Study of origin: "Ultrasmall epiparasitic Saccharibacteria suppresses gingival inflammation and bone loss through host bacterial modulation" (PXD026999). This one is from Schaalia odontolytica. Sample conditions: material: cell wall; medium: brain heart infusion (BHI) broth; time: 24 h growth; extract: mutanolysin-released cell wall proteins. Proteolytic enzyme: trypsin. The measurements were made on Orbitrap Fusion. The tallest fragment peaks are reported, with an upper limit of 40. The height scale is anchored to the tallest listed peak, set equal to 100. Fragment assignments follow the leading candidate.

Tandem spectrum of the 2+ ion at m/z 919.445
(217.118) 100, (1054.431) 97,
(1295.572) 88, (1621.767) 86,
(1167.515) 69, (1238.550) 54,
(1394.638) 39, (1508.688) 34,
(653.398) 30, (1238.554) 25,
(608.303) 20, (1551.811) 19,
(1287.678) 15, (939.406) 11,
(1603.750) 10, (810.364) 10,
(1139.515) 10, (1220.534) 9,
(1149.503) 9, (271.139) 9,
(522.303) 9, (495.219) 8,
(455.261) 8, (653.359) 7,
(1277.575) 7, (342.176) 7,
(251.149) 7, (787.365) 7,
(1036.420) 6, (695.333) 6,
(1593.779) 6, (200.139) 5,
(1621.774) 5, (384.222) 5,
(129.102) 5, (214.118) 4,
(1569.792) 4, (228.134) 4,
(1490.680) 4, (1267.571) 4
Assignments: 217.118 [y2], 251.149 [b2], 495.219 [b4], 608.303 [b5], 695.333 [b6], 810.364 [b7], 939.406 [b8], 1054.431 [b9], 1167.515 [b10], 1238.554 [b11], 1295.572 [b12], 1394.638 [b13], 1508.688 [b14], 1621.767 [b15], 653.359 [y7-H2O], 1036.420 [b9-H2O], 1149.503 [b10-H2O], 1220.534 [b11-H2O], 1490.680 [b14-H2O], 1603.750 [b15-H2O], 1139.515 [a10], 1267.571 [a12], 1593.779 [a15], 200.139 [NI-CO internal], 214.118 [VN internal], 228.134 [NI internal], 271.139 [GVN internal], 342.176 [AGVN internal], 384.222 [GVNI internal]
Likeliest peptide: HLDEISDEDIAGVNIPT
Conf.: secure, 99%
Chemical formula: C78H124N20O31
Matched intensity: 81%
Cleavages seen: 13 of 16
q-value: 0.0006
Species: Schaalia odontolytica
Precursor neutral mass: 1836.875 Da
Stretches of unproven order: H1-L2, D3-E4, P16-T17